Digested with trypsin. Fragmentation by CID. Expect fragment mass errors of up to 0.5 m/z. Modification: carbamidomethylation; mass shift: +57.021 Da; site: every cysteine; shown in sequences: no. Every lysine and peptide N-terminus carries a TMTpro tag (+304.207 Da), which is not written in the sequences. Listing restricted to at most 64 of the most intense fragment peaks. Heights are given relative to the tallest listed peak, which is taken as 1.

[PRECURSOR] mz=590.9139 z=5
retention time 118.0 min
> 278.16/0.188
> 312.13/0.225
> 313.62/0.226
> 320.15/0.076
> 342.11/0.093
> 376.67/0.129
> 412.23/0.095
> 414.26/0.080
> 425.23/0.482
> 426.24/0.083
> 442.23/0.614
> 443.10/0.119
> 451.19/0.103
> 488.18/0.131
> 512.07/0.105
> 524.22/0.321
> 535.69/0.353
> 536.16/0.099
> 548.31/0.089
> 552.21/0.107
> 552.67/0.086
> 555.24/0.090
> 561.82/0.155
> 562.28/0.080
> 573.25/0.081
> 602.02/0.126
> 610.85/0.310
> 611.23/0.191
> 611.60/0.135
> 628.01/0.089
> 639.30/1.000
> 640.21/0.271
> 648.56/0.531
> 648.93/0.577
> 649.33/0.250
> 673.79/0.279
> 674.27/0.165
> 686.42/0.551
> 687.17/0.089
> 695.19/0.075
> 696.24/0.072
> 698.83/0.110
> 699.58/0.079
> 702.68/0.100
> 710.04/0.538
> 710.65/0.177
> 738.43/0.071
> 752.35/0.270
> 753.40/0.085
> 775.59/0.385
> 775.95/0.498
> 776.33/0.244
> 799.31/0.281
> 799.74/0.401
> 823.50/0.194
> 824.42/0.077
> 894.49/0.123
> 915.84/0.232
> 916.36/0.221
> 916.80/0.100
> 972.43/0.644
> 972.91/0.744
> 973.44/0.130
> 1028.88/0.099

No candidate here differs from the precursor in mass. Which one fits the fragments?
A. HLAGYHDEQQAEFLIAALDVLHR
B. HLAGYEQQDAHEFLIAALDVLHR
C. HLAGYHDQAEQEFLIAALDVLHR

(B)
Matches among the b and y ions: 27 for A, 32 for B and 29 for C.

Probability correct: 0.99
Ion assignments: b_2++ at 278.16; y_2 at 312.13; b_3++ at 313.62; y_5++ at 320.15; y_6++ at 376.67; y_7++ at 412.23; a_1 at 414.26; y_3 at 425.23; y_3 iso1 at 426.24; b_1 at 442.23; b_1 iso1 at 443.10; b_6++ at 488.18; y_4 at 524.22; y_14+++ at 535.69; b_7++ at 552.21; b_2 at 555.24; b_12+++ at 562.28; y_5 at 639.30; y_5 iso1 at 640.21; b_14+++ at 648.93; b_9++ at 673.79; b_15+++ at 686.42; y_12++ at 698.83; y_6 at 752.35; y_6 iso1 at 753.40; y_20+++ at 775.95; y_21+++ at 799.74; y_7 at 823.50; y_7 iso1 at 824.42; y_8 at 894.49; b_13++ at 915.84; b_14++ at 972.91; b_15++ at 1028.88